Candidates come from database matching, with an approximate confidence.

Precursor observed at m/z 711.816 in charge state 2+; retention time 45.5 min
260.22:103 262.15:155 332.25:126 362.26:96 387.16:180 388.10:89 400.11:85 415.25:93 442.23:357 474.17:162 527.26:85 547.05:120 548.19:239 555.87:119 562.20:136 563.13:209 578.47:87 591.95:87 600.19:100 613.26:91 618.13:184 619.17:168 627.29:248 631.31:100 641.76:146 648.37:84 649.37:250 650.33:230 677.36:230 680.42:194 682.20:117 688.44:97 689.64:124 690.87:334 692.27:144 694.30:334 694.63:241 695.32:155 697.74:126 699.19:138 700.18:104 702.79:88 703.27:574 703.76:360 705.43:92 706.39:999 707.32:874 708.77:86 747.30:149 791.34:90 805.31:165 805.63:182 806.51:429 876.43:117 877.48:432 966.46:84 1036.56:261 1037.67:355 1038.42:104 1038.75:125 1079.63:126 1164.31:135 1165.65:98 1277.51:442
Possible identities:
1) GEEAC[+57.0215]AVGSC[+57.0215]AALK (prob. 0.99)
Modifications: carbamidomethylation on C5 and carbamidomethylation on C10
Monoisotopic mass: 1421.6279 Da
Intensity explained: 27%
Bond coverage: 7 of 13
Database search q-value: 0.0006
Species: Prymnesium parvum
Measured neutral mass: 1421.617 Da
Labelled peaks: y2 (260.22), b4 (387.16), y5 (562.20), b6-H2O (600.19), b6 (618.13), y6-H2O (631.31), y6 (649.37), precursor-H2O++ (703.27), precursor-NH3++ (703.76), y7 (706.39), y8 (805.31), y9 (876.43), y10 (1036.56)

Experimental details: This sample is of Prymnesium parvum origin. Recorded for this sample: strain: 12B1; material: lyophilized cell pellet; extract: tryptic peptides (urea/SDS lysate). Proteolysis was carried out with trypsin. The peptide ions were fragmented by CID; the mass spectrometer was Orbitrap Fusion. Fragment m/z values are accurate only to about 0.5.